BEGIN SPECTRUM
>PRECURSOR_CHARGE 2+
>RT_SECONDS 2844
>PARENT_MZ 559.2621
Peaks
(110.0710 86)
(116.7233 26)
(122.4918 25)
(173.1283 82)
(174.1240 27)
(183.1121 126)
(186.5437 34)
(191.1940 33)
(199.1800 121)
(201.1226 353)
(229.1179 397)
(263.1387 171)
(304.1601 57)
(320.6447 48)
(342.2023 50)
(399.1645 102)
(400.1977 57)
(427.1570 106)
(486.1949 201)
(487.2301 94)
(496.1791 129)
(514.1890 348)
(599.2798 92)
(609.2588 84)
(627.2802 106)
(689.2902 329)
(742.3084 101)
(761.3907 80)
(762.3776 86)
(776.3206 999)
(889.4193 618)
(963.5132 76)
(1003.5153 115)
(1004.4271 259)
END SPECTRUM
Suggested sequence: IDEHDDFVK
Confidence in the match: strong
Formula: C49H72N12O18
Error: +0.8 ppm
Share of listed intensity explained: 30%
Bond coverage: 2 of 8
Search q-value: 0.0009
Order not shown by the fragments: E3-K9
Assigned peaks: y7 at 889.4193, y8 +D at 1004.4271, b2 +ID at 229.1179, a2 at 201.1226, immonium H at 110.0710

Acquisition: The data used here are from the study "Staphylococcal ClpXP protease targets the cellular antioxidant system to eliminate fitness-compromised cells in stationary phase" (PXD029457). Material from Staphylococcus aureus was analysed. The proteins had been digested by trypsin. Instrument for these spectra: Orbitrap Fusion Lumos.